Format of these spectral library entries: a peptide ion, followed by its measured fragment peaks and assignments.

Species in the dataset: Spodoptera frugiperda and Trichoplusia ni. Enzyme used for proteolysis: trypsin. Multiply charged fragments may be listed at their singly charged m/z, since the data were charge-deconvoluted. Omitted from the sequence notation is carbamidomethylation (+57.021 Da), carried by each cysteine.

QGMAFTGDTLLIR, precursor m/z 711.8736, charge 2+
1. 120.081 : 9 [imm F]
2. 147.413 : 21
3. 147.420 : 5
4. 168.076 : 5 [b2-H2O]
5. 175.119 : 17 [y1]
6. 186.087 : 15 [b2]
7. 238.150 : 5
8. 272.173 : 6
9. 288.204 : 8 [y2]
10. 299.118 : 6 [b3-H2O]
11. 300.101 : 37 [b3-NH3]
12. 317.128 : 26 [b3]
13. 343.145 : 7
14. 371.140 : 18 [b4-NH3]
15. 615.419 : 25 [y5]
16. 697.334 : 7
17. 787.469 : 55 [y7]
18. 888.517 : 100 [y8]
19. 1035.585 : 52 [y9]
20. 1036.574 : 33
21. 1106.610 : 71
22. 1132.244 : 5
23. 1294.702 : 6
24. 1295.686 : 8
25. 1405.732 : 48
26. 1423.735 : 24
Estimated confidence: 0.99

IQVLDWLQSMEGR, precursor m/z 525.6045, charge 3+
1. 133.086 : 17
2. 158.096 : 7
3. 159.092 : 16 [imm W]
4. 163.310 : 9
5. 178.208 : 29
6. 198.126 : 9
7. 232.140 : 12 [y2]
8. 242.149 : 41 [b2]
9. 248.181 : 17
10. 302.116 : 14
11. 312.605 : 12
12. 361.185 : 17 [y3]
13. 368.612 : 12
14. 415.196 : 18 [internal-LDW]
15. 492.218 : 12 [y4]
16. 579.260 : 100 [y5]
17. 649.012 : 13
18. 689.298 : 18 [y6-H2O]
19. 690.295 : 39 [y6-NH3]
20. 707.314 : 77 [y6]
21. 755.411 : 13 [b6]
22. 937.565 : 13
23. 974.320 : 13
Estimated confidence: 0.99